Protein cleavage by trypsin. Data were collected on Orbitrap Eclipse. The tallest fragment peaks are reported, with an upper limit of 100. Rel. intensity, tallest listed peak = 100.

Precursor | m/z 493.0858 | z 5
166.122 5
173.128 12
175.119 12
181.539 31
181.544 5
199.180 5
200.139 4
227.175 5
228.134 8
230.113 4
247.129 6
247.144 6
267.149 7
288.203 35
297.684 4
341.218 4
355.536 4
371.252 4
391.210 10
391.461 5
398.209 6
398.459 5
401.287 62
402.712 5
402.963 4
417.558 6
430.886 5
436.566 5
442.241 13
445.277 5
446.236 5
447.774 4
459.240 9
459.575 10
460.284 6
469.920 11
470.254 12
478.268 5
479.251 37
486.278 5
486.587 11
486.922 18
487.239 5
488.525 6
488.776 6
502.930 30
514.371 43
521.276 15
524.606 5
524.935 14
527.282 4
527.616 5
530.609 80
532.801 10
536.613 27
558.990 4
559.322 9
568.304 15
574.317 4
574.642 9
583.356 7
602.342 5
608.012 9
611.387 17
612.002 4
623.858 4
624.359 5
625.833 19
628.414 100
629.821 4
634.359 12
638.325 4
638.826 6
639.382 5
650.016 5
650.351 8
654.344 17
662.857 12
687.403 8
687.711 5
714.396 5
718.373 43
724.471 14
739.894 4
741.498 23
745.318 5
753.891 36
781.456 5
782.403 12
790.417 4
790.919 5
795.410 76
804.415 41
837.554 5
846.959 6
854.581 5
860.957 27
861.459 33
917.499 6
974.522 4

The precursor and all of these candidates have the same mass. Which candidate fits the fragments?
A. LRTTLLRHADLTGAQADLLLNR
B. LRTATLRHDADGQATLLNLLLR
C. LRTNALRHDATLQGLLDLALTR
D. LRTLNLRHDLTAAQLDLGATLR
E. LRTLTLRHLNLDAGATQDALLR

(B)

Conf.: 0.99
Annotation:
175.12 → y1
288.20 → y2
401.29 → y3
514.37 → y4
628.41 → y5
741.50 → y6
371.25 → y6++
854.58 → y7
532.80 → b9++
355.54 → b9+++
625.83 → b11++
417.56 → b11+++
654.34 → b12++
436.57 → b12+++
718.37 → b13++
479.25 → b13+++
753.89 → b14++
502.93 → b14+++
804.42 → b15++
536.61 → b15+++
860.96 → b16++
917.50 → b17++
612.00 → b17+++
974.52 → b18++
650.02 → b18+++
687.71 → b19+++
611.39 → y5-NH3
724.47 → y6-NH3
837.55 → y7-NH3
639.38 → b6-NH3
795.41 → b15-H2O++
199.18 → LL-CO internal
200.14 → LN-CO internal
227.18 → LL internal
228.13 → LN internal
341.22 → LLN internal
650.35 → b18+++ M+1
861.46 → b16++ M+1